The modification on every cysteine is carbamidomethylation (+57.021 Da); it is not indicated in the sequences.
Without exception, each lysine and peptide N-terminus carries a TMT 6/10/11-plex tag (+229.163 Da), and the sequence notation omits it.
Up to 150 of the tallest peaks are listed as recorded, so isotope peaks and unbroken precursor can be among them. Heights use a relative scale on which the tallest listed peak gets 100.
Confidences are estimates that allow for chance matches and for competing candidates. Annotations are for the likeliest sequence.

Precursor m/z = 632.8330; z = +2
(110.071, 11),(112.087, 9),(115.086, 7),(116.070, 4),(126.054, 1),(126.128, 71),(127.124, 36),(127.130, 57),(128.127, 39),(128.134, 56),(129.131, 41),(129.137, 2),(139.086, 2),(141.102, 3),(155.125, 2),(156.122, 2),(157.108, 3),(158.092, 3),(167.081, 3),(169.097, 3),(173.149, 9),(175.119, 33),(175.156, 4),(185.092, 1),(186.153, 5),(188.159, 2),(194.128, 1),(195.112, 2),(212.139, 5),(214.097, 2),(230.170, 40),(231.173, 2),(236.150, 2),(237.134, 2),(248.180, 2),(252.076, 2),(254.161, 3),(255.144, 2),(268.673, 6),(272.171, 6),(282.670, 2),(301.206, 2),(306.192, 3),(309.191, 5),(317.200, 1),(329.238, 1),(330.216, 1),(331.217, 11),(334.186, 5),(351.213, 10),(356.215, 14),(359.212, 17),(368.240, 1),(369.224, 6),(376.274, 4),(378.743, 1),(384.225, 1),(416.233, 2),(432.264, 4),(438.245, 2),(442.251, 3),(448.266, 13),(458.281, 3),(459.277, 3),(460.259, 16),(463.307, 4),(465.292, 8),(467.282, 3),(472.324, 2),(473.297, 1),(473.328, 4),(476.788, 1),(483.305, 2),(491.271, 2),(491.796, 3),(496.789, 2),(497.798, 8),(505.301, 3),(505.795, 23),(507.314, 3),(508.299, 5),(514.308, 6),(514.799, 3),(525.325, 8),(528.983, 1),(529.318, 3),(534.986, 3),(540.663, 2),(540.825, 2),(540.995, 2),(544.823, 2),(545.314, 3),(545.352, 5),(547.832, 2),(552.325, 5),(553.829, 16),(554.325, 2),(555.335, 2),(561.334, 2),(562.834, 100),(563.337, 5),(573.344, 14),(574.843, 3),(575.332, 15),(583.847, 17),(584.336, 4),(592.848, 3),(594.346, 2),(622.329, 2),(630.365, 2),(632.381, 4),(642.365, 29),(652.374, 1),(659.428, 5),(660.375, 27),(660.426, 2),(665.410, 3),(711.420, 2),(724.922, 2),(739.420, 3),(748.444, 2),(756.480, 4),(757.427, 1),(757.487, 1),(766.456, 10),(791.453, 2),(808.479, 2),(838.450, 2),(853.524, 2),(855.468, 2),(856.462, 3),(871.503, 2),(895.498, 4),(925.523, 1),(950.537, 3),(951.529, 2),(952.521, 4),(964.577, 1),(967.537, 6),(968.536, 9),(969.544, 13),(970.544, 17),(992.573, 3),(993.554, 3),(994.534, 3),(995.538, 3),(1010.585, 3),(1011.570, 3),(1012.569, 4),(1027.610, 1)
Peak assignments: immonium R-17 (112.087); reporter ion (126.128); reporter ion (127.124); reporter ion (127.130); reporter ion (128.127); reporter ion (128.134); reporter ion (129.131); reporter ion (129.137); y1-18 (157.108); y1-17 (158.092); y1 (175.119); tag ion (230.170); tag ion iso1 (231.173); y2 (331.217); int PPR (351.213); b1 (359.212); a2 (432.264); b2-18 (442.251); b2 (460.259); b7-98(2+) (496.789); y4-18 (507.314); y4-17 (508.299); y4 (525.325); a3 (545.352); b3-18 (555.335); b3 (573.344); precursor-98(2+) (583.847); y5-98 (594.346); b4-98 (642.365); b5-98 (739.420); y7-98 (808.479); b7-98 (992.573)
Putative IDs:
1. ETLS[Phospho]PPRR (prob. 99%)
Mods: phosphorylation on S4
Chemical formula: C48[13C]4H91N15[15N]O18P
Intensity explained: 49%
Bonds covered: 6 of 7
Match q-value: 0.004
Taxon: Homo sapiens

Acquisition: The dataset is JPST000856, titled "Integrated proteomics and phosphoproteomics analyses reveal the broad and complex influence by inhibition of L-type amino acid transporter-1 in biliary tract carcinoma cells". Taxonomy: Homo sapiens. Conditions of this sample: strain: HuCCT1; material: biliary tract cancer cells; extract: IMAC phosphopeptide enrichment. Peptides were produced with trypsin as the protease. Which instrument? Q Exactive.